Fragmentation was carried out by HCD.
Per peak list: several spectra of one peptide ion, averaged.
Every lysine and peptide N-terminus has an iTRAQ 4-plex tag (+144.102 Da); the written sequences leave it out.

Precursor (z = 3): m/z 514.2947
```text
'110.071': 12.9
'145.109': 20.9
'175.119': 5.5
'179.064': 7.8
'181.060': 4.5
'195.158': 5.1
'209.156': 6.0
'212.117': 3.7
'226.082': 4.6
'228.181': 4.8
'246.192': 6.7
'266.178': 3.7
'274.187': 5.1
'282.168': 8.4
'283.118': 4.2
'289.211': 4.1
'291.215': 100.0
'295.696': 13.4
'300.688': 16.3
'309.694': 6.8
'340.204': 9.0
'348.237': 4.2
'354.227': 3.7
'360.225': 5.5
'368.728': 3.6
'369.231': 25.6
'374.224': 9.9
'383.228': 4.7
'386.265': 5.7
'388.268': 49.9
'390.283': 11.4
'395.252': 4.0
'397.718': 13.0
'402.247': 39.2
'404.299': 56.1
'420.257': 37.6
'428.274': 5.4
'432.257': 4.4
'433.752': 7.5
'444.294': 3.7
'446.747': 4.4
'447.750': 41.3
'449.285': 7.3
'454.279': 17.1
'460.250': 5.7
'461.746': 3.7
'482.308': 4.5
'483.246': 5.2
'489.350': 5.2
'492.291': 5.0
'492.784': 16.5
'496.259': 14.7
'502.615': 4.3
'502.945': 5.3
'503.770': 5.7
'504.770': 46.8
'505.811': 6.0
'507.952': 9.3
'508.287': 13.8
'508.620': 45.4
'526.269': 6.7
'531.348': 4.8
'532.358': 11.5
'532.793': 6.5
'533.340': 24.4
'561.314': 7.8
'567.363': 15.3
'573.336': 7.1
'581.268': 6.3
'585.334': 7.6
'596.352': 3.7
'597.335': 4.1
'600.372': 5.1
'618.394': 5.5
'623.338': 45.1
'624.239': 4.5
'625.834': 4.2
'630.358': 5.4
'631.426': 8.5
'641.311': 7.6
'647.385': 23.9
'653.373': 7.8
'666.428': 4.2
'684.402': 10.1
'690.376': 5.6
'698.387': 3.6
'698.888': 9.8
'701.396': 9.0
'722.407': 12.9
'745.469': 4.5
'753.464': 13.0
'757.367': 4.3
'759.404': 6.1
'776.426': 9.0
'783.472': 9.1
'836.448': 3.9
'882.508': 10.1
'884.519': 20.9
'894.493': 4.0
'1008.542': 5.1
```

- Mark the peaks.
  291.215  y1
420.257  y2
533.340  y3
647.385  y4
776.426  y5
209.156  b1++
531.348  b2
266.178  b2++
309.694  b3++
383.228  b4++
894.493  b5
447.750  b5++
1008.542  b6
504.770  b6++
561.314  b7++
625.834  b8++
274.187  y1-NH3
402.247  y2-H2O
630.358  y4-NH3
759.404  y5-NH3
600.372  b3-H2O
300.688  b3-H2O++
374.224  b4-H2O++
496.259  b6-NH3++
508.287  precursor-H2O+++
508.620  precursor-NH3+++
145.109  cleaved tag

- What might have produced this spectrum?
  1. KNSFENIEK | firm

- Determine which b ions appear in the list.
  b1, b2, b3, b4, b5, b6, b7 and b8.